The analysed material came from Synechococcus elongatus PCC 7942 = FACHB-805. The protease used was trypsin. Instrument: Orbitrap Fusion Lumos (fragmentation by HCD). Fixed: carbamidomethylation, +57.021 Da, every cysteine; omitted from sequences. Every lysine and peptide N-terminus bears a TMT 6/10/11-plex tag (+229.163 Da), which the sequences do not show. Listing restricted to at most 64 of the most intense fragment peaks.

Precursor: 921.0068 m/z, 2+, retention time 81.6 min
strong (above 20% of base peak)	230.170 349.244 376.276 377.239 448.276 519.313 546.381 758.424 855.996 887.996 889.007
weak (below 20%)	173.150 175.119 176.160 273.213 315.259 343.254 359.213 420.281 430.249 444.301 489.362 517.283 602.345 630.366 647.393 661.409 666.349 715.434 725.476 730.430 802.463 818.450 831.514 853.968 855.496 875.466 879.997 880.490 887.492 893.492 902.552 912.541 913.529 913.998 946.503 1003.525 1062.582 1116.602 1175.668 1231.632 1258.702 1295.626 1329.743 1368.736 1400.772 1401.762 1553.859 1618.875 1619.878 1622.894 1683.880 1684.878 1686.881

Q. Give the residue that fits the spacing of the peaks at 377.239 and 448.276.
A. The gap is 71.037, which matches alanine (A), residue mass 71.037.

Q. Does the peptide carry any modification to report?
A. Affirmative: oxidation on M4.

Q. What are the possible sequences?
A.
1) FAAM(+15.99)LCAGIDGIK (near certain)

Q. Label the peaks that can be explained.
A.
m/z 376.28: y1
m/z 489.36: y2
m/z 546.38: y3
m/z 661.41: y4
m/z 831.51: y6
m/z 902.55: y7
m/z 1062.58: y8
m/z 1175.67: y9
m/z 377.24: b1
m/z 448.28: b2
m/z 519.31: b3
m/z 666.35: b4
m/z 1295.63: b10
m/z 1258.70: y10-CH4SO
m/z 1329.74: y11-CH4SO
m/z 1400.77: y12-CH4SO
m/z 602.35: b4-CH4SO
m/z 715.43: b5-CH4SO
m/z 875.47: b6-CH4SO
m/z 946.50: b7-CH4SO
m/z 1003.53: b8-CH4SO
m/z 1116.60: b9-CH4SO
m/z 1231.63: b10-CH4SO
m/z 349.24: a1
m/z 420.28: a2
m/z 889.01: precursor-CH4SO++
m/z 230.17: intact tag
m/z 1401.76: y12-CH4SO isotope